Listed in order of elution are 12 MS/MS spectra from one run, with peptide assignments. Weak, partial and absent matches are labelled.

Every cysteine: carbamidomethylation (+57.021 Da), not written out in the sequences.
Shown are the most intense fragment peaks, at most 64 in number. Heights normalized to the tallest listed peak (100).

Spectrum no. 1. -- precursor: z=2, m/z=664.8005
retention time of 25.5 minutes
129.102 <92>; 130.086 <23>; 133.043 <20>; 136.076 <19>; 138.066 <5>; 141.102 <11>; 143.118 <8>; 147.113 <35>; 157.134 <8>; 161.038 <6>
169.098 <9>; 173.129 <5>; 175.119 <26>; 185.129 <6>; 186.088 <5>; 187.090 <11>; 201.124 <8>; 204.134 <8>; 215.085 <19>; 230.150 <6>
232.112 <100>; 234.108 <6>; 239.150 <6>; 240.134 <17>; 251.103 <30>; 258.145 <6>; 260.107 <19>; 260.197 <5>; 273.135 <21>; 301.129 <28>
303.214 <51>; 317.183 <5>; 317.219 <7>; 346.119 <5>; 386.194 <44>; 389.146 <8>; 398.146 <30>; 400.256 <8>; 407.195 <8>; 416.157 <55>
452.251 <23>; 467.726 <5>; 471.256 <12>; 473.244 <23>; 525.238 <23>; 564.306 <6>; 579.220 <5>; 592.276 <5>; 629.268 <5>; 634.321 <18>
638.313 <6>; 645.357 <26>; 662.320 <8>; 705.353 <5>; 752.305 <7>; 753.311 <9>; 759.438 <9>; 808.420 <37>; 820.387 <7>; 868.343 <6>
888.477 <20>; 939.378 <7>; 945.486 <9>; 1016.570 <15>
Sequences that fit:
1. KAMDEFNSSNGK selected as M+1 (confidence 45%)
Fragment assignments:
129.102 y1-H2O
147.113 y1
130.086 y1-NH3
204.134 y2

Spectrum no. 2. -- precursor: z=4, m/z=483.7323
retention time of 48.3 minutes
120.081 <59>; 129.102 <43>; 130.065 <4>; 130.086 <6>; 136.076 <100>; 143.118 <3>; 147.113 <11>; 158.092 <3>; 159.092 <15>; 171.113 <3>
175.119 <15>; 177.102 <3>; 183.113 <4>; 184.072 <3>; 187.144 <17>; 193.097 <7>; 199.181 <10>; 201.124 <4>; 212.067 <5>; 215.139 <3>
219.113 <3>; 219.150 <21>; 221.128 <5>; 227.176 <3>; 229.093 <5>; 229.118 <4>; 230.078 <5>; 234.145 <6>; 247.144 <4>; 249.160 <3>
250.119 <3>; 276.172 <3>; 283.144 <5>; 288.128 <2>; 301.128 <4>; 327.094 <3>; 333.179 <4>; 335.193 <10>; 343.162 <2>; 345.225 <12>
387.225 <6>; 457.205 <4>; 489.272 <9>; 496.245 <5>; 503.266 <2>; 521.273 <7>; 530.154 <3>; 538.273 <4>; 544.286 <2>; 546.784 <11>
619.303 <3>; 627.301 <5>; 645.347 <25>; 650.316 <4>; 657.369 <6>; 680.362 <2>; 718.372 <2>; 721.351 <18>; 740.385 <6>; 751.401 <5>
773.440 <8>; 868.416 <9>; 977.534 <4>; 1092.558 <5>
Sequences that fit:
1. IDNNYGYN[Deamidated]GFKYHGIR (confidence 90%)
Monoisotopic mass: 1930.8962 Da | Share of listed intensity explained: 51% | Protein: Outer membrane protein beta-barrel domain-containing protein (TDE_2308, Q73KB1)
Fragment assignments:
136.076 imm(Y)
120.081 imm(F)
645.347 y5
175.119 y1
345.225 y3
546.784 y9 2+
489.272 y8 2+
773.440 y6
387.225 y6 2+
230.078 int DN
229.093 int NN
1092.558 y9
457.205 b4
201.124 a2
229.118 b2
977.534 y8
301.128 int YH
538.273 y9-NH3 2+
143.118 int GI-CO
276.172 int FK
171.113 int GI
158.092 y1-NH3
343.162 b3

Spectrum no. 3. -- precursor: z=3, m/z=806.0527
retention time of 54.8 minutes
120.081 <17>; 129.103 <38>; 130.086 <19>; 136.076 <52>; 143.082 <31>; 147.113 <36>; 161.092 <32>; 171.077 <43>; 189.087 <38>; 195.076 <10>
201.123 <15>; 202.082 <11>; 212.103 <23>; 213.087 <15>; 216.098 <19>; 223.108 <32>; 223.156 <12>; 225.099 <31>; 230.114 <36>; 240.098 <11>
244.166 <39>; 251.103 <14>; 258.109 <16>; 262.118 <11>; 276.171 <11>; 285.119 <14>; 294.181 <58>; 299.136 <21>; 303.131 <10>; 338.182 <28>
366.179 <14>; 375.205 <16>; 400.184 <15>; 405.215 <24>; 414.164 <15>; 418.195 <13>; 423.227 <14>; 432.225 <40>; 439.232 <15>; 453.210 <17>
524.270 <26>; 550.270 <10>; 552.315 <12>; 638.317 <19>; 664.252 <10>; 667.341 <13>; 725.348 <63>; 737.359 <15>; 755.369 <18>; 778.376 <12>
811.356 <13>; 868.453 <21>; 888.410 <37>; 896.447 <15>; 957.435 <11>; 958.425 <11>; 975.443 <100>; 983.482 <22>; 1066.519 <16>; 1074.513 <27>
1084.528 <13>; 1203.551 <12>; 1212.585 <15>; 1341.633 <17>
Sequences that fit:
1. STQTLSHIDTQEVSYSNTEFK selected as M+1 (confidence 99%)
Monoisotopic mass: 2414.1238 Da | Share of listed intensity explained: 81% | Protein: Segregation and condensation protein A (scpA, Q73PC6)
Fragment assignments:
975.443 y8
725.348 y6
294.181 y2
136.076 imm(Y)
171.077 b2-H2O
129.103 y1-H2O
189.087 b2
888.410 y7
147.113 y1
230.114 int TQ
161.092 a2
223.108 int SY-CO
225.099 int SH
338.182 int LSH
1074.513 y9
524.270 y4
405.215 y3-H2O
212.103 int TQ-H2O
983.482 b9
868.453 b8
299.136 b3-H2O
130.086 y1-NH3
638.317 y5
216.098 int NT
755.369 b7
1341.633 b12
453.210 int SHID
120.081 imm(F)
1066.519 b10-H2O
258.109 int QE
737.359 b7-H2O
201.123 int LS
400.184 b4-H2O
439.232 int TLSH
1212.585 b11
423.227 y3
285.119 int SNT-H2O
366.179 int HID
251.103 int SY
418.195 b4
1084.528 b10
1203.551 y10
202.082 int SN
957.435 y8-H2O
276.171 y2-H2O
240.098 int QE-H2O
958.425 y8-NH3
303.131 int SNT

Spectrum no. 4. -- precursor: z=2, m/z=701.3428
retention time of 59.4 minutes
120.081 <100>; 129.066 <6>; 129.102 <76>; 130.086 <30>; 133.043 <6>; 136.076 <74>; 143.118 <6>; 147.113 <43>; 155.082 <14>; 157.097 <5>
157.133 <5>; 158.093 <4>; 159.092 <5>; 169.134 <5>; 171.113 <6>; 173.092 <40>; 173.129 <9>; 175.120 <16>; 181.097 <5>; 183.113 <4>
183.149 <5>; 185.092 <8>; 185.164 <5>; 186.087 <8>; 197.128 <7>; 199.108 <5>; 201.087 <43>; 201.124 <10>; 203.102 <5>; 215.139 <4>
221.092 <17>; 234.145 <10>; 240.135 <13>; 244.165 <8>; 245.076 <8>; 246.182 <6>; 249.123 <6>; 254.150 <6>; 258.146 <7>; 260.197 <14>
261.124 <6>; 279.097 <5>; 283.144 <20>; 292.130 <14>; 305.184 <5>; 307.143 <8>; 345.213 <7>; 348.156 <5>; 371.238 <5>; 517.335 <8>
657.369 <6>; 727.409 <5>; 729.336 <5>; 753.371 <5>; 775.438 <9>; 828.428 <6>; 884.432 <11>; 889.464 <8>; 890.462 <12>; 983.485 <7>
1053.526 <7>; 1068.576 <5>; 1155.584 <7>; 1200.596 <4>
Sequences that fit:
1. AEFYDEQGSILK selected as M+2 (confidence 90%)
2. AEFYDEQ[Deamidated]GSILK selected as M+1 (confidence 5%)
Monoisotopic mass: 1398.6667 Da | Share of listed intensity explained: 62% | Protein: Uncharacterized protein TP-0789 domain-containing protein (TDE_2009, Q73L56)
Fragment assignments (best match):
120.081 imm(F)
129.102 y1-H2O
136.076 imm(Y)
201.087 b2
147.113 y1
173.092 a2
130.086 y1-NH3
260.197 y2
240.135 int GSI-H2O
890.462 y8 13C
201.124 int SI
173.129 int SI-CO
889.464 y8
186.087 int QG
245.076 int DE
517.335 y5
258.146 int GSI
348.156 b3
279.097 int YD
183.113 int SI-H2O
158.093 int QG-CO

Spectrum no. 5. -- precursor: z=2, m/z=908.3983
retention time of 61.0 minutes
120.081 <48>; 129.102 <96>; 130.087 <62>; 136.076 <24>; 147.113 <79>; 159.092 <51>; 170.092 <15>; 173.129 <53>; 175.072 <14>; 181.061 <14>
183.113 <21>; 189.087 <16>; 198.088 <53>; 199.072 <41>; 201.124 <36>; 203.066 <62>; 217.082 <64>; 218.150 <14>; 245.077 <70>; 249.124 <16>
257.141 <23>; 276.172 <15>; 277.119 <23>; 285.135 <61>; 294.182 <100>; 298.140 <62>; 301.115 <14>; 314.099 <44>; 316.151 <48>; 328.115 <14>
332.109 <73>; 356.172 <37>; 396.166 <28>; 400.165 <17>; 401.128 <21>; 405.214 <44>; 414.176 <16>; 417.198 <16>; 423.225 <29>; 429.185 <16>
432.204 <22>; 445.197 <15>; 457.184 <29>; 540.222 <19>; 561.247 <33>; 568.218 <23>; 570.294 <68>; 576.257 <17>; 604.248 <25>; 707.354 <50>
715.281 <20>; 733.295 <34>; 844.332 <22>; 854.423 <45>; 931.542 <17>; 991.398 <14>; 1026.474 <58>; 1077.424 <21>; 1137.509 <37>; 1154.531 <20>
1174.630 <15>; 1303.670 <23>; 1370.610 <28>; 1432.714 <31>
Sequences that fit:
1. LSDESEQGDFHFEFK selected as M+1 (confidence 99%)
Monoisotopic mass: 1813.7795 Da | Share of listed intensity explained: 76% | Protein: DNA-directed RNA polymerase subunit alpha (rpoA, Q73PK8)
Fragment assignments:
294.182 y2
129.102 y1-H2O
147.113 y1
332.109 int SDE
245.077 int DE
570.294 y4
217.082 int ES
298.140 b3-H2O
203.066 int SD
130.087 y1-NH3
285.135 int FH
1026.474 y8
173.129 a2
707.354 y5
120.081 imm(F)
316.151 b3
854.423 y6
314.099 int SDE-H2O
405.214 y3-H2O
199.072 int ES-H2O
1137.509 y9-NH3
201.124 b2
561.247 int FHFE
423.225 y3
457.184 int GDFH
396.166 int HFE-H2O
1370.610 y11
257.141 int FH-CO
277.119 int FE
432.204 int FHF
183.113 b2-H2O
1154.531 y9
400.165 int DFH
249.124 int FE-CO
189.087 int ES-CO
417.198 a4
414.176 int HFE
445.197 b4
276.172 y2-H2O
175.072 int SD-CO
301.115 int QGD

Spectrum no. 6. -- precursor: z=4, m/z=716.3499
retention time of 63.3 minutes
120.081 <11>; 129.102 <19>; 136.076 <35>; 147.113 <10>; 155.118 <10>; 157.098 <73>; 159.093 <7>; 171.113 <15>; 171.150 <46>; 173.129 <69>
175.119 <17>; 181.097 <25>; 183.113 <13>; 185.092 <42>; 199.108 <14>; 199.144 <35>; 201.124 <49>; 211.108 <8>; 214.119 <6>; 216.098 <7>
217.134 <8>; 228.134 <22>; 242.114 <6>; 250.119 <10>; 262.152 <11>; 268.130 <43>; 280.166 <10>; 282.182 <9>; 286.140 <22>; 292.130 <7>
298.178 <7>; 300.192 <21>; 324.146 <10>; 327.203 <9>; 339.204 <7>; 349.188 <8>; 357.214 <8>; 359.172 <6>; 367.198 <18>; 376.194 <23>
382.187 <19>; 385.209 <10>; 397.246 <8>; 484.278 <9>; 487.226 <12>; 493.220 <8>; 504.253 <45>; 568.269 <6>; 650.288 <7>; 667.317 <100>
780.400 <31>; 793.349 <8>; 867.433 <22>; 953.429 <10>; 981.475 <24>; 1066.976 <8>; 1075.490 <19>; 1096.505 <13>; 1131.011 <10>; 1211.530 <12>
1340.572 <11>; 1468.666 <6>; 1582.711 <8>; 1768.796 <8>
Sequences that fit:
1. SPTVVVQPFHWNKEDDNSLYQNSR selected as M+2 (confidence 99%)
Monoisotopic mass: 2859.3576 Da | Share of listed intensity explained: 90% | Protein: Uncharacterized protein (TDE_2708, Q73J68)
Fragment assignments:
667.317 y5
157.098 a2
173.129 int TV-CO
201.124 int TV
171.150 int VV-CO
504.253 y4
268.130 b3-H2O
185.092 b2
199.144 int VV
136.076 imm(Y)
780.400 y6
181.097 int PT-H2O
981.475 y8
376.194 y3
286.140 b3
867.433 y7
228.134 int VQ
300.192 int TVV
1075.490 y17 2+
382.187 y6-NH3 2+
367.198 b4-H2O
175.119 y1
171.113 int PT-CO
199.108 int PT
183.113 int TV-H2O
1096.505 y9
487.226 y4-NH3
1211.530 y10
1340.572 y11
120.081 imm(F)
262.152 y2
953.429 y15 2+
1131.011 y18-NH3 2+
385.209 b4
324.146 int HW
280.166 int PTV-H2O
282.182 int TVV-H2O
327.203 int VVQ
484.278 b5
1582.711 y13
1768.796 y14
1066.976 y17-NH3 2+
357.214 a4
397.246 int PTVV
292.130 int YQ
159.093 imm(W)
298.178 int PTV
650.288 y5-NH3
1468.666 y12
568.269 int PFHW
359.172 y3-NH3

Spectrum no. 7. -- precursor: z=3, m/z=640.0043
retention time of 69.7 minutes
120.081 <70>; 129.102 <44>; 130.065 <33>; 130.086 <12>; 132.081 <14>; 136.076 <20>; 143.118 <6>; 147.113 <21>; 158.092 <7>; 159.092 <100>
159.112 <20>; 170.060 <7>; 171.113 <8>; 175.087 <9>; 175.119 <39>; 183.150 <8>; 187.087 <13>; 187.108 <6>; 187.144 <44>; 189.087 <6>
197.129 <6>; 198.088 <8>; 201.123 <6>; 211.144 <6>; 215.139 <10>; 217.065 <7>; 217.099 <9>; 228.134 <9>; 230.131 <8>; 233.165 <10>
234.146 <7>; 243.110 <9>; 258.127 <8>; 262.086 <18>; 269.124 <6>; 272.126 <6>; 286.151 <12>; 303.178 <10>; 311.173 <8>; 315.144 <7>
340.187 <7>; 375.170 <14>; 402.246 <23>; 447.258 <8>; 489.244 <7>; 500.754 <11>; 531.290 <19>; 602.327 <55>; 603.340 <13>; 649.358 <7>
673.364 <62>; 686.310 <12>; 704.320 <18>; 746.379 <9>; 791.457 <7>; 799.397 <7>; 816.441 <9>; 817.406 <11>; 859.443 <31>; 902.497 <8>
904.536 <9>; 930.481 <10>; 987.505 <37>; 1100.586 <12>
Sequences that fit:
1. SEKGSNTLLGAWAAEVQR selected as M+1 (confidence 90%)
Monoisotopic mass: 1915.9752 Da | Share of listed intensity explained: 54% | Protein: 5'-nucleotidase family protein (TDE_2257, Q73KG1)
Fragment assignments:
159.092 imm(W)
673.364 y6
602.327 y5
187.144 int TL-CO
175.119 y1
987.505 b10
859.443 y7
402.246 y3
531.290 y4
704.320 b7
686.310 b7-H2O
286.151 y2-NH3
1100.586 y10
817.406 b8
215.139 int TL
303.178 y2
930.481 b9
228.134 int VQ
902.497 a9
171.113 int LG
158.092 y1-NH3
799.397 b8-H2O
315.144 int GAW
272.126 int AAE
197.129 int TL-H2O
143.118 int LG-CO
189.087 a2

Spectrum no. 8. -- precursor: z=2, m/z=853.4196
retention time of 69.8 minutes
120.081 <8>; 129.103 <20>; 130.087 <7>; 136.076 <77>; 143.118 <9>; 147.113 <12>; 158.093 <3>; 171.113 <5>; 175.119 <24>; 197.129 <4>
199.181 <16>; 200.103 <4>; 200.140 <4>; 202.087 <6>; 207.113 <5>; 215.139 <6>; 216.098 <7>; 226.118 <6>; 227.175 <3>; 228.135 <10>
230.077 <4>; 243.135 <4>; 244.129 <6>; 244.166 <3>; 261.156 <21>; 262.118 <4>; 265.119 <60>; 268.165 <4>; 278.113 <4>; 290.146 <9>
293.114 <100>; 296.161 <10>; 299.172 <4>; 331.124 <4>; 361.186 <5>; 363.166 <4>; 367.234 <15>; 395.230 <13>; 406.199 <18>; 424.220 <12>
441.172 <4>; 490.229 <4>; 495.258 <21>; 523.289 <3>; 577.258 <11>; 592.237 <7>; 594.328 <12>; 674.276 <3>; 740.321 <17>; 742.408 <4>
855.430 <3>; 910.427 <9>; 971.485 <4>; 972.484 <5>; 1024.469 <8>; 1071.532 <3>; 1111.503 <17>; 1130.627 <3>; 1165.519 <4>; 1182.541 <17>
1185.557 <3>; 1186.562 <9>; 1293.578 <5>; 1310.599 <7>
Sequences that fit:
1. YELIDNTNFVAYNK selected as M+2 (confidence 99%)
Monoisotopic mass: 1702.8203 Da | Share of listed intensity explained: 64% | Protein: Oligopeptide/dipeptide ABC transporter, periplasmic peptide-binding protein, putative (TDE_0985, Q73P15)
Fragment assignments:
293.114 b2
136.076 imm(Y)
265.119 a2
495.258 y4
261.156 y2
129.103 y1-H2O
406.199 b3
199.181 int LI-CO
594.328 y5
424.220 y3
147.113 y1
1186.562 y10 13C
143.118 int VA-CO
120.081 imm(F)
130.087 y1-NH3
216.098 int NT
244.129 y2-NH3
215.139 int EL-CO
361.186 int NFV
171.113 int VA
278.113 int YN
262.118 int NF
243.135 int EL
331.124 int DNT
230.077 int DN
363.166 int TNF
1185.557 y10
227.175 int LI
855.430 y7

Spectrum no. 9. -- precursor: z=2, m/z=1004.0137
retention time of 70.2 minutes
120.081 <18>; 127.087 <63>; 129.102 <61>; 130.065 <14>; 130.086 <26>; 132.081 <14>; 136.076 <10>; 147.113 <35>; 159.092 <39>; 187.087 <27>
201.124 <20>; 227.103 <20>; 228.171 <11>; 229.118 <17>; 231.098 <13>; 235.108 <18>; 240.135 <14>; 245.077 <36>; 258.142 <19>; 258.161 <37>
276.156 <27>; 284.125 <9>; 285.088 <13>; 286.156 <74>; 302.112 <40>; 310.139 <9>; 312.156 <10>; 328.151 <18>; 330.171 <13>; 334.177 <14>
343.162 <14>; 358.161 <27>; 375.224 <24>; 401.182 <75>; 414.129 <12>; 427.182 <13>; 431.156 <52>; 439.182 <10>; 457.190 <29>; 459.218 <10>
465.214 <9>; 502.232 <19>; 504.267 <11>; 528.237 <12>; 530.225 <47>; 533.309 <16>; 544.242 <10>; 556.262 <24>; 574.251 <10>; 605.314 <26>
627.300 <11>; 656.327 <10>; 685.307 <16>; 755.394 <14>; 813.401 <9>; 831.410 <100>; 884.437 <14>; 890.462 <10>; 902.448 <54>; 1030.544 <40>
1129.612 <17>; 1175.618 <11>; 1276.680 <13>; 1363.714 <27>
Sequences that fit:
1. VWDEISFVKAPETEVEK selected as M+1 (confidence 99%)
Monoisotopic mass: 2005.0044 Da | Share of listed intensity explained: 78% | Protein: Cytoplasmic filament protein A (cfpA, Q73PF7)
Fragment assignments:
831.410 y7
401.182 b3
286.156 b2
129.102 y1-H2O
902.448 y8
431.156 int WDE
530.225 b4
302.112 int WD
1030.544 y9
159.092 imm(W)
258.161 a2
245.077 int DE
147.113 y1
457.190 int PETE
276.156 y2
1363.714 y12
358.161 int DEI
605.314 y5
130.086 y1-NH3
375.224 y3
556.262 int PETEV
227.103 int PE
201.124 int IS
502.232 a4
258.142 y2-H2O
120.081 imm(F)
235.108 int SF
328.151 int PET
1129.612 y10
229.118 int EV
685.307 int PETEVE
334.177 int SFV
884.437 y8-H2O
231.098 int ET
1276.680 y11
228.171 int VK
1175.618 b10
504.267 y4
544.242 int WDEI
310.139 int PET-H2O
813.401 y7-H2O

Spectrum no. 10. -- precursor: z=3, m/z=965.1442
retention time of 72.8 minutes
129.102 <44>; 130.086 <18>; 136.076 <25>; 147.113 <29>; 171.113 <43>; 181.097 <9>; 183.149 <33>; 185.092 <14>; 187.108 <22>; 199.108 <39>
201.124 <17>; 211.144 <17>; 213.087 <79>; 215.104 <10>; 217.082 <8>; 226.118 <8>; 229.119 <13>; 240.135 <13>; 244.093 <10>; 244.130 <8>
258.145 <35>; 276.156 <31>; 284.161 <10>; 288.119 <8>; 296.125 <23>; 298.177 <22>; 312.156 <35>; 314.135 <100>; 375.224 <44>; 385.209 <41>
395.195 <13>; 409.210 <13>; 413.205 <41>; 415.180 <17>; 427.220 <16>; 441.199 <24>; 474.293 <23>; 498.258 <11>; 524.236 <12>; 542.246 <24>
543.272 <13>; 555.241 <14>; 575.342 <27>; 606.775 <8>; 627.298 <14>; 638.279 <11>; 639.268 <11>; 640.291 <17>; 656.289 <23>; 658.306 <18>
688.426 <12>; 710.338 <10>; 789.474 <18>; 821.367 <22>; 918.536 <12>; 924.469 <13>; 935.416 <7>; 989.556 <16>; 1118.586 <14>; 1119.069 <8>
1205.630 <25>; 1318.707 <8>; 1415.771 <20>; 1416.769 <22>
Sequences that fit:
1. TPDVENPTTDKDYPLSEAETLTVVEK selected as M+2 (confidence 99%)
Monoisotopic mass: 2890.3971 Da | Share of listed intensity explained: 89% | Protein: Flagellar Assembly Protein A N-terminal region domain-containing protein (TDE_1398, Q73MV8)
Fragment assignments:
314.135 b3
213.087 int PD
375.224 y3
129.102 y1-H2O
171.113 a2
413.205 b4
385.209 a4
199.108 b2
258.145 y2-H2O
312.156 int PDV
183.149 int PL-CO
276.156 y2
147.113 y1
575.342 y5
136.076 imm(Y)
1205.630 y11
441.199 int PDVE
542.246 b5
474.293 y4
656.289 b6
296.125 b3-H2O
298.177 int PLS
1416.769 y13 13C
187.108 int DV-CO
1415.771 y13
130.086 y1-NH3
658.306 int PTTDKD
789.474 y7
201.124 int LS
415.180 int PTTD
211.144 int PL
427.220 int PLSE
989.556 y9
627.298 int PLSEAE
555.241 int PDVEN
185.092 int PD-CO
1118.586 y10
229.119 int VE
395.195 b4-H2O
688.426 y6
524.236 b5-H2O
638.279 b6-H2O
498.258 int PLSEA
639.268 b6-NH3
244.093 int EN
215.104 int DV
181.097 b2-H2O
217.082 int TD
244.130 int DK
288.119 int SEA
1318.707 y12

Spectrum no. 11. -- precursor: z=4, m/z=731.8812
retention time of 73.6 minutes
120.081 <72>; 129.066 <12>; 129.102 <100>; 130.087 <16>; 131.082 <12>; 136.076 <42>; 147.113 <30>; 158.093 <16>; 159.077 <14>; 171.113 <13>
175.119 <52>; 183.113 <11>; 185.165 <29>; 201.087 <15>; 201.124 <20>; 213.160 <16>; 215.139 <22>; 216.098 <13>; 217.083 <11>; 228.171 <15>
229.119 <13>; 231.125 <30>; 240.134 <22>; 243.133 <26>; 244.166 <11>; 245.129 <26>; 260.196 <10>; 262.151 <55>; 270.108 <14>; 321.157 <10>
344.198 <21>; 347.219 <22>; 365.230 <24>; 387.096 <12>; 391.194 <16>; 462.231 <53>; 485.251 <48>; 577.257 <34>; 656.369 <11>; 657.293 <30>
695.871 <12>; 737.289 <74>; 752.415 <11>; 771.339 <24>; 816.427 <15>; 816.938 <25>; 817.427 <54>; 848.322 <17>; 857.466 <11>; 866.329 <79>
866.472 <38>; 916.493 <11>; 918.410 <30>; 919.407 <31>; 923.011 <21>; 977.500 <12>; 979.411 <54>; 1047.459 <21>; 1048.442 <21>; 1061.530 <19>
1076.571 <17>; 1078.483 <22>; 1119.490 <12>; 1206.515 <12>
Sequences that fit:
1. VKHPGSELEVGKEIEVIVIECDAESR selected as M+2 (confidence 99%)
Monoisotopic mass: 2921.4804 Da | Share of listed intensity explained: 50% | Protein: Cytidylate kinase (cmk, Q73KY7)
Fragment assignments:
866.329 y7
737.289 y6
262.151 y2
979.411 y8
462.231 y4
175.119 y1
866.472 b16 2+
577.257 y5
185.165 int VI-CO
243.133 int EL
816.938 b15 2+
365.230 b3
215.139 int EL-CO
1078.483 y9
347.219 b3-H2O
923.011 b17 2+
201.124 int EV-CO
848.322 y7-H2O
1076.571 b10
391.194 y3
213.160 int VI
158.093 y1-NH3
228.171 b2
201.087 int AE
229.119 int EV
977.500 b9
695.871 b13 2+
217.083 int SE
752.415 b14 2+
857.466 b16-H2O 2+

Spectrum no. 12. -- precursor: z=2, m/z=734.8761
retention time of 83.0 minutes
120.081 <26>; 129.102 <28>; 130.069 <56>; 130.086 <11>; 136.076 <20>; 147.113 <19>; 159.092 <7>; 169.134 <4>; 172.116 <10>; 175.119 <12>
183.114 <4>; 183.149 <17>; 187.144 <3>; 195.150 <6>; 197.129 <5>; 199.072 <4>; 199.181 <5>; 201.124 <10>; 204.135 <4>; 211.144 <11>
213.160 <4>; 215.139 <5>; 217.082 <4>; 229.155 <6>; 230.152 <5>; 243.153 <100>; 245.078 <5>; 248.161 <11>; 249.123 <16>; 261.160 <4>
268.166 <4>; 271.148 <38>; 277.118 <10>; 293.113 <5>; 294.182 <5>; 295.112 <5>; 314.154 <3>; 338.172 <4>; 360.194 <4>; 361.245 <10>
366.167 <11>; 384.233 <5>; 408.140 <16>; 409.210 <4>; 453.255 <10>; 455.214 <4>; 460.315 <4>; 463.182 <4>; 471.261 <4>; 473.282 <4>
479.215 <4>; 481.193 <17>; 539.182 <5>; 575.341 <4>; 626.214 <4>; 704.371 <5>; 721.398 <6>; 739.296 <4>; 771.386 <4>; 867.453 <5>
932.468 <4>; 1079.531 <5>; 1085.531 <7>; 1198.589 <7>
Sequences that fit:
1. [Delta:H(2)C(2)]-LMLSMYEDVLTK (confidence 85%)
Monoisotopic mass: 1467.7353 Da | Share of listed intensity explained: 54% | Protein: Lipoprotein (TDE_2188, Q73KM9)
Fragment assignments:
243.153 a2
271.148 b2
129.102 y1-H2O
136.076 imm(Y)
147.113 y1
408.140 int YED
130.086 y1-NH3
248.161 y2
361.245 y3
453.255 b4-H2O
201.124 int LS
1085.531 y9
867.453 y7
245.078 int ED
384.233 b3
215.139 int LT
293.113 int YE
230.152 y2-H2O
197.129 int LT-H2O
539.182 int MYED
295.112 int MY
471.261 b4
460.315 y4
213.160 int VL
575.341 y5
217.082 int ED-CO
183.114 int LS-H2O
187.144 int LT-CO

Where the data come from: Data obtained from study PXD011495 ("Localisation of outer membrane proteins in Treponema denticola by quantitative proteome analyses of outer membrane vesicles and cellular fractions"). This sample is of Treponema denticola ATCC 35405 origin. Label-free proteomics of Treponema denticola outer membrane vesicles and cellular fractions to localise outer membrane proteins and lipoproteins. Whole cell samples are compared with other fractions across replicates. Sample conditions: strain: ATCC 35405. Digestion: trypsin. Acquired on Q Exactive with HCD.